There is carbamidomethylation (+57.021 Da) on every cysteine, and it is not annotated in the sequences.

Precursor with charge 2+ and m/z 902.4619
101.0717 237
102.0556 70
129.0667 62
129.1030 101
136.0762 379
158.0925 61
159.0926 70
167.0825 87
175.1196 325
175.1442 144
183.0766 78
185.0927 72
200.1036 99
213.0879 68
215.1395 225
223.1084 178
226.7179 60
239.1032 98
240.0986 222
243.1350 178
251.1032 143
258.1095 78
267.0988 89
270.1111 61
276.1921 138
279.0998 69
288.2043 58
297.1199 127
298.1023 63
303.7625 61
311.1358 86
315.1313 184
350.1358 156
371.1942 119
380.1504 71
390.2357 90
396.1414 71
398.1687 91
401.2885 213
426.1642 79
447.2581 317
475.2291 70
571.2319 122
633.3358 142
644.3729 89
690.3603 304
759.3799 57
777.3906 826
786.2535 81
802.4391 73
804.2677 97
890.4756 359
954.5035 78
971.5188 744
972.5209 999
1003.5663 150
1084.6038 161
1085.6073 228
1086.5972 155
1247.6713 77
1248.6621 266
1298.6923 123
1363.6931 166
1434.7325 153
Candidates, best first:
1) IEQADYLPTEQDILR: very high, 99%
Formula: C79H126N20O28 | Error: +2.3 ppm | Protein: G protein alpha q subunit (Galphaq, P23625) | Position in protein: 161-175 | Taxon: Drosophila melanogaster | Precursor neutral mass: 1802.909 Da | Residues whose order the peaks leave open: I1-E2, A4-D5, P8-E10, Q11-D12
Annotated peaks:
175.1196: y1
288.2043: y2
401.2885: y3
644.3729: y5
971.5188: y8
1084.6038: y9
1247.6713: y10
243.1350: b2
371.1942: b3
158.0925: y1-NH3
215.1395: a2
315.1313: internal-QAD
350.1358: internal-ADY
101.0717: imm(Q)
102.0556: imm(E)
136.0762: imm(Y)

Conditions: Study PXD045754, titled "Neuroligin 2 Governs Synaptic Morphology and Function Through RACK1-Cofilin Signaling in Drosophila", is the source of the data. Biological source: Drosophila melanogaster. Recorded for this sample: extract: affinity pull-down. The protein sample was treated with trypsin for digestion. How were the spectra acquired? On Q Exactive, using HCD.